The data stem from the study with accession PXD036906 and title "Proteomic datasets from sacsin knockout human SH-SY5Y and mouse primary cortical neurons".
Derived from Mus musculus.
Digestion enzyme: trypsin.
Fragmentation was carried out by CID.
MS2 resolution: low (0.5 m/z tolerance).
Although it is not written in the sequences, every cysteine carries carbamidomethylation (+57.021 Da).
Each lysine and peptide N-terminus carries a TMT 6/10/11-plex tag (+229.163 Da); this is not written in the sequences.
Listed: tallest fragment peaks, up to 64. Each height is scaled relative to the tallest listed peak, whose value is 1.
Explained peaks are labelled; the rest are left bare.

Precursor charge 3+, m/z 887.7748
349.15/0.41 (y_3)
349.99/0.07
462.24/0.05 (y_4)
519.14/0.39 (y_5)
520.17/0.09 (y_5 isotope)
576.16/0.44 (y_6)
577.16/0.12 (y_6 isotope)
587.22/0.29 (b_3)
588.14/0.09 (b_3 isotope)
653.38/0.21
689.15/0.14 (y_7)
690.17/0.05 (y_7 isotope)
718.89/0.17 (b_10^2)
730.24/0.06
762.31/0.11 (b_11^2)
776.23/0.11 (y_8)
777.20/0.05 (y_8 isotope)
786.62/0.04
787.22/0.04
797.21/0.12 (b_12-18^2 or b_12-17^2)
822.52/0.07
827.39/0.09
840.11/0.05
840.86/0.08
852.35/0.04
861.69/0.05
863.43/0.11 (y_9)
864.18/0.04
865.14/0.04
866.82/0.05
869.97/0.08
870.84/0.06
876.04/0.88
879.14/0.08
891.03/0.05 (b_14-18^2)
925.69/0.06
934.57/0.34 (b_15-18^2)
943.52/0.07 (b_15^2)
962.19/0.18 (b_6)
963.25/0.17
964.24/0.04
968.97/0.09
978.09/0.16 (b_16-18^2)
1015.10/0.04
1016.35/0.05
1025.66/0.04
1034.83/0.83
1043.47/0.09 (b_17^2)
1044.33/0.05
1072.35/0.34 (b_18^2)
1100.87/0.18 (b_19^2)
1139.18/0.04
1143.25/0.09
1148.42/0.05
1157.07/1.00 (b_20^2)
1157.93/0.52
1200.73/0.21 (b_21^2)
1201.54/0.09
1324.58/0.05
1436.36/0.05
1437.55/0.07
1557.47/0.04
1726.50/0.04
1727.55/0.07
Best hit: DLEPDYPTYLSSSTSSIGGISSR
Estimated probability: 99%
Modifications: only the fixed ones; Chemical formula: C112[13C]4H182N27[15N]O43; Monoisotopic mass: 2660.3020 Da; Precursor mass error: +0.2 ppm; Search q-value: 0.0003; Protein match: Protein piccolo (Pclo, Q9QYX7); Species: Mus musculus